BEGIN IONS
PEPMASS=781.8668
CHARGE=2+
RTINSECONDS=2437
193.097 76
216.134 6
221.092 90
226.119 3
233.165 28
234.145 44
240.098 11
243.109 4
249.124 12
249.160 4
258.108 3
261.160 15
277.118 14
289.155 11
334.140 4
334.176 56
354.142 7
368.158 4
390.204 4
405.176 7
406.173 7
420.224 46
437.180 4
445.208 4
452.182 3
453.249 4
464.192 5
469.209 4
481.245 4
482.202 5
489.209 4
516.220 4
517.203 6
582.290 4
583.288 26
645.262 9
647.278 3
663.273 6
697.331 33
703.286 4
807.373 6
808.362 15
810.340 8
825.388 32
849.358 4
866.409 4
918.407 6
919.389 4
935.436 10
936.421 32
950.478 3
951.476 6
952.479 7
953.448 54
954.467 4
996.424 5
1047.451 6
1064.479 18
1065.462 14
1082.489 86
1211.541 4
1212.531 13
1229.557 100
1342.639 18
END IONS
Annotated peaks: 193.10 = a2 | 216.13 = y2-H2O | 221.09 = b2 | 233.17 = LF-CO internal | 234.15 = y2 | 240.10 = EQ-H2O internal | 243.11 = QN internal | 249.12 = FE-CO internal | 258.11 = EQ internal | 261.16 = LF internal | 277.12 = FE internal | 334.18 = b3 | 390.20 = LFE internal | 405.18 = FEQ internal | 406.17 = QNY internal | 420.22 = y3 | 437.18 = YWS internal | 453.25 = a4 | 464.19 = NYW internal | 481.25 = b4 | 583.29 = y4 | 697.33 = y5 | 807.37 = y6-H2O | 808.36 = y6-NH3 | 825.39 = y6 | 866.41 = b7 | 935.44 = y7-H2O | 936.42 = y7-NH3 | 953.45 = y7 | 1064.48 = y8-H2O | 1065.46 = y8-NH3 | 1082.49 = y8 | 1211.54 = y9-H2O | 1212.53 = y9-NH3 | 1229.56 = y9 | 1342.64 = y10
Peptide: GYLFEQQNYWSK
Confidence: 0.99
Mods: none | Chemical formula: C74H99N17O21 | Mass error: -0.7 ppm | Bonds covered: 9 of 11 | Protein: Uncharacterized protein (CTHT_0060200, G0SEZ1)

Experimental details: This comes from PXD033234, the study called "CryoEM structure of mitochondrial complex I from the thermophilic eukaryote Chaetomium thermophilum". Sample from Thermochaetoides thermophila. Recorded for this sample: material: purified mitochondrial complex I. Protease used: trypsin. The spectra come from Orbitrap Fusion Lumos, and fragmentation was by HCD.